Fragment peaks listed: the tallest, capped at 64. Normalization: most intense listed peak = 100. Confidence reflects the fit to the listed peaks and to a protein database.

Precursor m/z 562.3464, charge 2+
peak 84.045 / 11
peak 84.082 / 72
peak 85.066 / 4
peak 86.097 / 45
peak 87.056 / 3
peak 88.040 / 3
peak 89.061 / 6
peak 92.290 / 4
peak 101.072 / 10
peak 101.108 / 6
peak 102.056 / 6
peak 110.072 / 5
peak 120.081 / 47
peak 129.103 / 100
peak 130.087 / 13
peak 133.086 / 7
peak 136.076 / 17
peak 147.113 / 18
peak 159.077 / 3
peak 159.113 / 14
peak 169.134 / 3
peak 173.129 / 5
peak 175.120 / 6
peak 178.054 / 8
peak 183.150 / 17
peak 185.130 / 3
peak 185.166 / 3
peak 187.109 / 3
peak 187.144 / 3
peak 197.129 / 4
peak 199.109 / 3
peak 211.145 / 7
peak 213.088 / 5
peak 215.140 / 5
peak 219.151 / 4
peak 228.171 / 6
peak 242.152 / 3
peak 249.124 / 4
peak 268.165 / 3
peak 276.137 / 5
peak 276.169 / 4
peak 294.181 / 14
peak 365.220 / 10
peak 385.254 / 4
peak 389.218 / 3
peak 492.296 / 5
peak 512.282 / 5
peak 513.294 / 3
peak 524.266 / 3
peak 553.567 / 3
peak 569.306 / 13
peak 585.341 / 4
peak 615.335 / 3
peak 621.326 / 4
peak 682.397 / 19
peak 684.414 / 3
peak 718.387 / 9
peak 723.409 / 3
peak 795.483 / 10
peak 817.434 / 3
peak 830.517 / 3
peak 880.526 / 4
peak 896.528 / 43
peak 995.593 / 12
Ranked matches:
#1 KVTILGFAFK (prob. 99%)
Formula: C56H90N12O12 | Precursor mass error: -1.7 ppm | Bond coverage: 9 of 9 | Protein: UDP-glucose 6-dehydrogenase (FUG_LOCUS72710, A0A2H3GBE5) | Position in protein: 369-378 | Taxon: Gibberella zeae
Fragment ions: 129.103 is y(1)-H2O; 84.082 is immonium K-NH3; 120.081 is immonium F; 86.097 is immonium L/I; 896.528 is y(8); 682.397 is y(6); 147.113 is y(1); 294.181 is y(2); 130.087 is y(1)-NH3; 569.306 is y(5); 995.593 is y(9); 365.220 is y(3); 795.483 is y(7); 211.145 is b(2)-NH3; 101.108 is a(1); 228.171 is b(2); 512.282 is y(4); 276.137 is int GFA; 276.169 is y(2)-H2O; 389.218 is int LGFA; 830.517 is b(8)

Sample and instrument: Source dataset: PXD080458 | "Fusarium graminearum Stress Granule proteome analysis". Species sampled: Fusarium graminearum. Conditions of this sample: extract: stress granule-enriched fraction. Proteolysis: trypsin. MS/MS acquired on Q Exactive.